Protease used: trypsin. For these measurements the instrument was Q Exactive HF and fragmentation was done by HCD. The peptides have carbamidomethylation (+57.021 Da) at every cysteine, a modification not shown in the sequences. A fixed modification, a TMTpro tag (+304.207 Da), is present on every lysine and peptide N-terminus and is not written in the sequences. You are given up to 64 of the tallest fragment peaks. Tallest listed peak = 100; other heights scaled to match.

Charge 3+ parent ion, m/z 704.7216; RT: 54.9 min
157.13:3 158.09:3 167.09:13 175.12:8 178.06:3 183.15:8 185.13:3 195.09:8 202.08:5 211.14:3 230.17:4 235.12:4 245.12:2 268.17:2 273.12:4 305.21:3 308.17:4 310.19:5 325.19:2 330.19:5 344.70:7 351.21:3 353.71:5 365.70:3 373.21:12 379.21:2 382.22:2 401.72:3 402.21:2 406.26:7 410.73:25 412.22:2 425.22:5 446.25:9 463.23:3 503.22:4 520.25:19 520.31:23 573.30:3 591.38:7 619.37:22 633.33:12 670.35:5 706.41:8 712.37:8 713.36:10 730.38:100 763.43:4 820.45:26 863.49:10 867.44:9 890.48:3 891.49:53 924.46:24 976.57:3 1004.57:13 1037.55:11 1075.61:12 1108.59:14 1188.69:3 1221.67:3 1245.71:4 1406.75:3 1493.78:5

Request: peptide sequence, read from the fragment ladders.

Precursor record: m/z 704.7216 | charge 3+ | neutral mass 2111.143 Da.

The y series goes from the C-terminus, and its starting value is water plus a proton (19.018):
y1 175.12: +156.10 = R
y 463.23: +288.11 = an unresolved gap
y 520.25: +57.02 = G
y 633.33: +113.08 = L/I
y 730.38: +97.05 = P
y 867.44: +137.06 = H
y 924.46: +57.02 = G
y 1037.55: +113.09 = L/I
y 1108.59: +71.04 = A
y 1221.67: +113.08 = L/I
y 1406.75: +185.08 = a gap, perhaps A + N, or G + Q
y 1493.78: +87.03 = S
From: last y ion; to: whole peptide (MH+); difference: 618.37 = an unresolved gap

b ladder as read from the N-terminus, with a proton (1.007) as the base:
b1 406.26: +405.25 = T with the terminal +304.21
b2 520.31: +114.05 = N
b3 619.37: +99.06 = V
b4 706.41: +87.04 = S
b5 763.43: +57.02 = G
b6 820.45: +57.02 = G
b7 891.49: +71.04 = A
b8 1004.57: +113.08 = L/I
b9 1075.61: +71.04 = A
b10 1188.69: +113.08 = L/I
b11 1245.71: +57.02 = G

That gives TNVSGGALALGHPLG<gap 288.11>R; these steps do not settle the rest. Read L as L or I.

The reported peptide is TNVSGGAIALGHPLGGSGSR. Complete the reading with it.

Gap 288.11 -> GSGS (288.107)
Total: 2111.141 Da calculated, 2111.143 Da from the precursor.

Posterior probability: 0.99
Fragment assignments:
- int(AI-CO), 157.13
- y1-NH3, 158.09
- int(GH-CO), 167.09
- y1, 175.12
- int(PL-CO), 183.15
- int(AI), 185.13
- int(GH), 195.09
- int(SGG), 202.08
- int(PL), 211.14
- int(HP), 235.12
- y2-NH3, 245.12
- int(PLG), 268.17
- int(SGGA), 273.12
- intact tag, 305.21
- int(LGH), 308.17
- int(PLGG), 325.19
- y8++, 365.70
- int(ALGH), 379.21
- b1, 406.26
- int(PLGGS), 412.22
- y9-H2O++, 425.22
- y5, 463.23
- y6-NH3, 503.22
- y6, 520.25
- b2, 520.31
- a3, 591.38
- b3, 619.37
- y7, 633.33
- b4, 706.41
- y8-H2O, 712.37
- y8-NH3, 713.36
- y8, 730.38
- b5, 763.43
- b6, 820.45
- a7, 863.49
- y9, 867.44
- b7, 891.49
- y10, 924.46
- a8, 976.57
- b8, 1004.57
- y11, 1037.55
- b9, 1075.61
- y12, 1108.59
- b10, 1188.69
- y13, 1221.67
- b11, 1245.71
- y16, 1406.75
- y17, 1493.78